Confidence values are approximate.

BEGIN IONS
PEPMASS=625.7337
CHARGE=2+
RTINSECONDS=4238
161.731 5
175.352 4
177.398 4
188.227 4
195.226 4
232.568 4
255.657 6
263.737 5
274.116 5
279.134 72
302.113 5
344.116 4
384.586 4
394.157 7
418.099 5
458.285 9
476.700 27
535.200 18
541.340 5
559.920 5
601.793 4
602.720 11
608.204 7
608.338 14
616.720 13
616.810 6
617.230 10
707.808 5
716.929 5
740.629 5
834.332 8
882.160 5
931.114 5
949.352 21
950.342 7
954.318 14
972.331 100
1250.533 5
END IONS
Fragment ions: y2 +PY (279.134) | y3 +D (394.157) | y7 (834.332) | y8 +D (949.352) | b2 +DW (302.113) | b8 (972.331) | b9++ +P (535.200) | b8-H2O (954.318) | a2 (274.116)
Top candidate: DWDEHSSDPY
Confidence: 0.99
Modifications: none
Precursor error: +0.4 ppm
Share of listed intensity explained: 56%
Bond coverage: 5 of 9
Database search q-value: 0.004
Source protein: Serrate RNA effector molecule homolog (SRRT, Q9BXP5)
Location: 83-92
Organism: Homo sapiens
Precursor neutral mass: 1249.453 Da

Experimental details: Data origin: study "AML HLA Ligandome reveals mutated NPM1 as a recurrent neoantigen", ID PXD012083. The biological source of the sample is Homo sapiens. Sample conditions: material: peripheral blood mononuclear cells; clinical group: acute myeloid leukemia; extract: HLA-bound peptides (immunoprecipitation). The peptides were analyzed without enzymatic digestion. Ions fragmented via CID.